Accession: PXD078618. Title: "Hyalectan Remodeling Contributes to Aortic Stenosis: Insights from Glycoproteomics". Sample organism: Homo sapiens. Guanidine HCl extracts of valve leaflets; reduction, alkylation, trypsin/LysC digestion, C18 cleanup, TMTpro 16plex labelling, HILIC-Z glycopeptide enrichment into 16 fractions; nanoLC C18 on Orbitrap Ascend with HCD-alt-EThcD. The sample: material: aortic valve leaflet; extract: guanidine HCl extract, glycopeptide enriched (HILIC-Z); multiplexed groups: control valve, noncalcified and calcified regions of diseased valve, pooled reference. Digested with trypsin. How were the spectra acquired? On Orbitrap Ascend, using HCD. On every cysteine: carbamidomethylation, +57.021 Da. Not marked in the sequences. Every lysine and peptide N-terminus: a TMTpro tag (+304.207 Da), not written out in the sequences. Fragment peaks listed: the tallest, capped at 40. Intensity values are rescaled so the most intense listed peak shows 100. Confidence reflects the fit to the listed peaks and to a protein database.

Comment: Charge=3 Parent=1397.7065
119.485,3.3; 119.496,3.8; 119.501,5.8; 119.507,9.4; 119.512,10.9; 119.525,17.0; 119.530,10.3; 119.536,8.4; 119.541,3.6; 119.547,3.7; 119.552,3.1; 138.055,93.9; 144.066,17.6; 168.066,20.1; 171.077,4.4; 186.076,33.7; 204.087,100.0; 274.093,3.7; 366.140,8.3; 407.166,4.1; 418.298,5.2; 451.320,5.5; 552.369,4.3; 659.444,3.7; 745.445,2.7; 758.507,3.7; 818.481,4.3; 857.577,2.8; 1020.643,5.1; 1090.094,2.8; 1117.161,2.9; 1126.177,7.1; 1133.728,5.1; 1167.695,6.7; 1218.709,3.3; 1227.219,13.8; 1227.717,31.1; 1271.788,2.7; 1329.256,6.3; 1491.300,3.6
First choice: none found
Precursor neutral mass: 4190.098 Da